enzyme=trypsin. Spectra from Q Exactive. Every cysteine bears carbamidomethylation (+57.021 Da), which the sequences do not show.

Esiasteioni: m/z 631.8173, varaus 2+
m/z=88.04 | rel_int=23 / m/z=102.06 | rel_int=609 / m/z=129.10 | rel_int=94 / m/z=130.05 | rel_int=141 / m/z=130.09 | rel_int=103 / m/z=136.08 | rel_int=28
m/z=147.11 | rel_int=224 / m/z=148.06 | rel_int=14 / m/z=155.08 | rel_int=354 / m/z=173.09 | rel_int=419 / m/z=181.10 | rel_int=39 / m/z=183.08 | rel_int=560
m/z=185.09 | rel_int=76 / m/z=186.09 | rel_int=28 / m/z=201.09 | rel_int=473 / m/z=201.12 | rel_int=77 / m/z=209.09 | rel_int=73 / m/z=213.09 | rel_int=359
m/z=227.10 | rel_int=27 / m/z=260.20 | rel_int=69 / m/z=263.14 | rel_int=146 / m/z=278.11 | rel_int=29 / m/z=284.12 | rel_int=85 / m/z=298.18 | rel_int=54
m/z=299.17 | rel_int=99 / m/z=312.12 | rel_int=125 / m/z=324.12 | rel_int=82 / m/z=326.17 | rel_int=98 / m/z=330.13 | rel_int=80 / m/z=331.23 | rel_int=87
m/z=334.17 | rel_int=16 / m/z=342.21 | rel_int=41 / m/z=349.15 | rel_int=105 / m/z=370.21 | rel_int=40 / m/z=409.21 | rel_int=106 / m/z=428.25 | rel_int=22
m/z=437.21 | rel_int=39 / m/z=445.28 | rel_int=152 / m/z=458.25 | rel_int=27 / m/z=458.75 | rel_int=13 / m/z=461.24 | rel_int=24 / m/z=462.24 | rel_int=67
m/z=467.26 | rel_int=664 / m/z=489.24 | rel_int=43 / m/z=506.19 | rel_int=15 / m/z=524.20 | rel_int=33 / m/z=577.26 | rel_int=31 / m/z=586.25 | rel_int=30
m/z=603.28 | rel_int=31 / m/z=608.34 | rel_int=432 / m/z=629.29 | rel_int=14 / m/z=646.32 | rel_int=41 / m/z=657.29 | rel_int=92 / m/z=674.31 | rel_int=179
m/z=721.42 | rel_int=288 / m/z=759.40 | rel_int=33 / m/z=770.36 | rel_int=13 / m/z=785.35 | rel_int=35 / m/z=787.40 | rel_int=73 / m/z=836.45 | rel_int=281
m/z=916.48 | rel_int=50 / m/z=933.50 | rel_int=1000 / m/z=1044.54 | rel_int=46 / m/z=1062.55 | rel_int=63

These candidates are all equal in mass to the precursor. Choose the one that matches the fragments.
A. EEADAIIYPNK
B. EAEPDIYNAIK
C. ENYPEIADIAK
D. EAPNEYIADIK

It's B: EAEPDIYNAIK.

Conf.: very strong, 99%
Assignments: 147.11 y1 | 260.20 y2 | 331.23 y3 | 445.28 y4 | 608.34 y5 | 721.42 y6 | 836.45 y7 | 933.50 y8 | 467.26 y8++ | 1062.55 y9 | 201.09 b2 | 330.13 b3 | 129.10 y1-H2O | 130.09 y1-NH3 | 428.25 y4-NH3 | 916.48 y8-NH3 | 458.25 y8-H2O++ | 458.75 y8-NH3++ | 1044.54 y9-H2O | 183.08 b2-H2O | 312.12 b3-H2O | 524.20 b5-H2O | 102.06 a1 | 173.09 a2 | 185.09 int(PD-CO) | 186.09 int(NA) | 209.09 int(EP-H2O) | 213.09 int(PD) | 227.10 int(EP) | 278.11 int(YN) | 299.17 int(NAI) | 326.17 int(PDI) | 349.15 int(YNA) | 462.24 int(IYNA) | 489.24 int(PDIY) | 603.28 int(PDIYN) | 674.31 int(PDIYNA) | 88.04 immonium D | 136.08 immonium Y